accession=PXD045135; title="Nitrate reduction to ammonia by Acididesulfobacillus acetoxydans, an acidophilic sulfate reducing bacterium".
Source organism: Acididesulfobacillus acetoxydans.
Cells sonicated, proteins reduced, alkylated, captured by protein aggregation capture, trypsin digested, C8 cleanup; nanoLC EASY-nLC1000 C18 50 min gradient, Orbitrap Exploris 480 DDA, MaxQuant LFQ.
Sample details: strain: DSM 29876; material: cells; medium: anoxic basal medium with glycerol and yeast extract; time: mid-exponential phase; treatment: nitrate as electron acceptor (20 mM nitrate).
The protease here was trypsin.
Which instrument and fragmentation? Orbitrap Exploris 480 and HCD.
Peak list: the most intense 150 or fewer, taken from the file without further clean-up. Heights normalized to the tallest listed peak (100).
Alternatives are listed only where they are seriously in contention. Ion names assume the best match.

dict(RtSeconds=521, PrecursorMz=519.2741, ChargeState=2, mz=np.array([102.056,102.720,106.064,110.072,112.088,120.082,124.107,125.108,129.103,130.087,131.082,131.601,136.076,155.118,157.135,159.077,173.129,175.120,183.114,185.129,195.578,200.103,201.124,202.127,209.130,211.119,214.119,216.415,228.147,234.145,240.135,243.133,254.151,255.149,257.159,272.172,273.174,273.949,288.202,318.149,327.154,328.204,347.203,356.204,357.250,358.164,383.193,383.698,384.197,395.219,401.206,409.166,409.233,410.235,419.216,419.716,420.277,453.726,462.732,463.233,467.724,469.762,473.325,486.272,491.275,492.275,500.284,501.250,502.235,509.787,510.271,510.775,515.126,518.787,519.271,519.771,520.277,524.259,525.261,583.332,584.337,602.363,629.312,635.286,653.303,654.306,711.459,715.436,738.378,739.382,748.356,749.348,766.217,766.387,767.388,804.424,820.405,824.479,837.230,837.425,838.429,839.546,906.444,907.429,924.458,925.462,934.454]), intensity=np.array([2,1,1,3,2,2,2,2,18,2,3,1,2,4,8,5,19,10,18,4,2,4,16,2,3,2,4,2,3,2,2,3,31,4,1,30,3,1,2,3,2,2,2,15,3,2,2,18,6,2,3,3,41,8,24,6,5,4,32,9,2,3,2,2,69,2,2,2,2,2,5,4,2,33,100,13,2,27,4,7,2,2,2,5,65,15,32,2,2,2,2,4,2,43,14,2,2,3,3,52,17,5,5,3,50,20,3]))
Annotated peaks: 175.120 y1, 272.172 y2, 409.233 y3, 524.259 y4, 653.303 y5, 327.154 y5^2+, 837.425 y7, 419.216 y7^2+, 924.458 y8, 462.732 y8^2+, 201.124 b2, 629.312 b6, 255.149 y2-NH3, 635.286 y5-H2O, 318.149 y5-H2O^2+, 820.405 y7-NH3, 906.444 y8-H2O, 907.429 y8-NH3, 453.726 y8-H2O^2+, 183.114 b2-H2O, 254.151 b3-H2O, 173.129 a2, 510.271 precursor-H2O^2+, 131.082 int. SA-CO, 157.135 int. AL-CO, 159.077 int. SA, 185.129 int. AL, 243.133 int. LE, 358.164 int. LED, 401.206 int. SALE, 102.056 immonium E, 110.072 immonium H, 112.088 immonium R-NH3, 202.127 b2 13C, 273.174 y2 13C, 410.235 y3 13C, 419.716 y7^2+ 13C, 463.233 y8^2+ 13C, 510.775 precursor-H2O^2+ 13C, 525.261 y4 13C, 654.306 y5 13C, 838.429 y7 13C, 925.462 y8 13C
Peptide call: LSALEDHPR
Conf.: 0.99
Calculated mass: 1036.5302 Da
Bond coverage: 7 of 8
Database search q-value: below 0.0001
Protein: Aminotransferase class-III (DEACI_1161, A0A8S0XVT4)
Protein's organism: Acididesulfobacillus acetoxydans
Observed mass: 1036.534 Da
Order not shown by the fragments: A3-L4